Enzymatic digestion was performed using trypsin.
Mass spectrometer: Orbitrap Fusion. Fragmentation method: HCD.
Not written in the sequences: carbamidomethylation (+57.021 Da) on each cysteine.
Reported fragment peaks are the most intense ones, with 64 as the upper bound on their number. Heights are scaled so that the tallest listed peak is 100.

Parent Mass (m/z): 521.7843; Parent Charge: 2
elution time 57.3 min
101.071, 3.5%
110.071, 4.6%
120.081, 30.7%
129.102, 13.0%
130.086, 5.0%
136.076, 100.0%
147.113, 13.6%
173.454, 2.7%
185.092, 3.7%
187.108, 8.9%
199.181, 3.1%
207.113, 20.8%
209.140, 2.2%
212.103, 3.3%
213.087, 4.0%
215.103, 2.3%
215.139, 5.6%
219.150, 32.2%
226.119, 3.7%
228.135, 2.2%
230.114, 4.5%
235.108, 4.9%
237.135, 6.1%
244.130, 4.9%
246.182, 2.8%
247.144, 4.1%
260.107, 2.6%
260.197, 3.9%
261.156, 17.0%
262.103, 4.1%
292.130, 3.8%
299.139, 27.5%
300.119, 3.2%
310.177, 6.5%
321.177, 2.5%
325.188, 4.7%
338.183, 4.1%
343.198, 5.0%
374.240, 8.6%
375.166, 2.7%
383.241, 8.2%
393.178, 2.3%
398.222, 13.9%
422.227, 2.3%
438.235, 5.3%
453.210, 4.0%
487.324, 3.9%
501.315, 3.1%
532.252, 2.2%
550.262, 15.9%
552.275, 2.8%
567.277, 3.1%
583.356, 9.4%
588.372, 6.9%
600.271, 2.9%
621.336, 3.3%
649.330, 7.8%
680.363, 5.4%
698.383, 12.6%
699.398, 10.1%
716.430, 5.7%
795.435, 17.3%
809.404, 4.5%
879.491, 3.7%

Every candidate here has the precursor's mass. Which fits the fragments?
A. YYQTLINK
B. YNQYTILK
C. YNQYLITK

A. Looking at matched b and y ions, we get 7 for A, 3 for B and 2 for C.

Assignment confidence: very strong
Marked peaks: 101.07 is Imm-Q, 129.10 is y1-H2O, 130.09 is y1-NH3, 136.08 is Imm-Y, 147.11 is y1, 244.13 is y2-NH3, 261.16 is y2, 299.14 is a2, 325.19 is internal-QTL-H2O, 343.20 is internal-QTL, 374.24 is y3, 375.17 is internal-YQT-H2O, 393.18 is internal-YQT, 487.32 is y4, 588.37 is y5, 699.40 is y6-NH3, 716.43 is y6, 879.49 is y7
Probable co-eluting peptide: AYELEGAYK (2+), giving 235.11 is b2, 310.18 is y2, 438.24 is y4, 567.28 is y5, 680.36 is y6, 809.40 is y7